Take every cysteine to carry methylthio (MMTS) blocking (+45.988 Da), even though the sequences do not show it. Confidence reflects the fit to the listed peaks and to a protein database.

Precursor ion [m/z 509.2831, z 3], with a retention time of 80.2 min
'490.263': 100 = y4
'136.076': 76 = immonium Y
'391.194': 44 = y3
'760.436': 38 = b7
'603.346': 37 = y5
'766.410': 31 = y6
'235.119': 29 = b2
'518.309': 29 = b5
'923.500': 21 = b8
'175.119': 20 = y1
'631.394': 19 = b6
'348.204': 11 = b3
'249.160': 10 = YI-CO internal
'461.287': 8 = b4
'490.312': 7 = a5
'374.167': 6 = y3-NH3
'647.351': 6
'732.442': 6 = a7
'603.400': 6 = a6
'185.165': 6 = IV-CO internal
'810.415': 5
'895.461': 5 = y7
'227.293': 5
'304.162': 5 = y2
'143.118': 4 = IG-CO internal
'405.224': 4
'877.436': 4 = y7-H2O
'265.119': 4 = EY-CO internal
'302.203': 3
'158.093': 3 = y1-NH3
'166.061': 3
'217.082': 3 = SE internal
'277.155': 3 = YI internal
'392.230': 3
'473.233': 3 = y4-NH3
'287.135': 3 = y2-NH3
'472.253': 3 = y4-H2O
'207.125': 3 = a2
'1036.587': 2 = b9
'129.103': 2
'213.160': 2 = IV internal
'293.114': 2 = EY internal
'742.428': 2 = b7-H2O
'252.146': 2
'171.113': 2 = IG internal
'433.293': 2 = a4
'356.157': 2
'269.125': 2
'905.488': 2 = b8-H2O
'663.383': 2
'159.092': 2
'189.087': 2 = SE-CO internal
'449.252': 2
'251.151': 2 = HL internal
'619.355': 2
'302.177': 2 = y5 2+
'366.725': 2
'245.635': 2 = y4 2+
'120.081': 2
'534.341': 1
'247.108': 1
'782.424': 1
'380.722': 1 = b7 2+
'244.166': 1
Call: PHLIGIEYIVSER
ID confidence: 99%
Elemental formula: C70H112N18O20; Theoretical neutral mass: 1524.8300 Da; Bonds covered: 11 of 12; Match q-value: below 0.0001; Measured neutral mass: 1524.827 Da; Order taken from the database: P1-H2

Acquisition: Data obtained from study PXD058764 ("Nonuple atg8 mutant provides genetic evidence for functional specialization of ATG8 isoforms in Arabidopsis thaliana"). Origin (species): Arabidopsis thaliana. The protease here was trypsin. The spectra come from Orbitrap Exploris 480, and fragmentation was by HCD.